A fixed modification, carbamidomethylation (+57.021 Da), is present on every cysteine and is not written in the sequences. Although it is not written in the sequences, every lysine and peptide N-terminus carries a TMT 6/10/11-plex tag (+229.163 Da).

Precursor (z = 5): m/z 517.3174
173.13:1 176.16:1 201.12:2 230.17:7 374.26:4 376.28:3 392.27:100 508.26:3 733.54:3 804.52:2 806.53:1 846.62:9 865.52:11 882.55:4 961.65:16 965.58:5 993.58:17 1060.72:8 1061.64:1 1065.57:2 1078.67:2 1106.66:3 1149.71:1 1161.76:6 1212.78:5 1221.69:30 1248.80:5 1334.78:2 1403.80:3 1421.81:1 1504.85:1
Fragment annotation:
internal LS-CO	173.13
internal LS	201.12
cleaved tag	230.17
y1	376.28
b2	508.26
y2	733.54
y3	846.62
b3	865.52
y4	961.65
a4	965.58
b4	993.58
y5	1060.72
a5	1078.67
b5	1106.66
y6	1161.76
b6	1221.69
y7	1248.80
b7	1334.78
b8-H2O	1403.80
b8	1421.81
b9-H2O	1504.85
First choice: YDKQIDLSTVDLKK - 99%
Mods: only the fixed ones
Monoisotopic mass: 2581.5502 Da
Precursor error: +0.2 ppm
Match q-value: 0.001
From protein: Mesencephalic astrocyte-derived neurotrophic factor (MANF, P55145)
Residues: 121-134
Neutral mass: 2581.551 Da
Order not fixed by the main ion series: Y1-D2

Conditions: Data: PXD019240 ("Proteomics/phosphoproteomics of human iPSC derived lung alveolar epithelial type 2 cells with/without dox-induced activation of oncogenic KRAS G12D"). The sample was sourced from Homo sapiens. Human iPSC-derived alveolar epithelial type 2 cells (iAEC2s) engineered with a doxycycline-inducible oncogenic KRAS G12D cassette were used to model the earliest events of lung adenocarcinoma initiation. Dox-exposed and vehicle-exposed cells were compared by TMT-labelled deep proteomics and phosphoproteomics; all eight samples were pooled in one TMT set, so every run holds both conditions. Peptides were generated by digestion with trypsin. The instrument in this experiment was Q Exactive HF-X. Peaks come from MaxQuant's processed lists, in which most multiply charged fragments are given as 1+.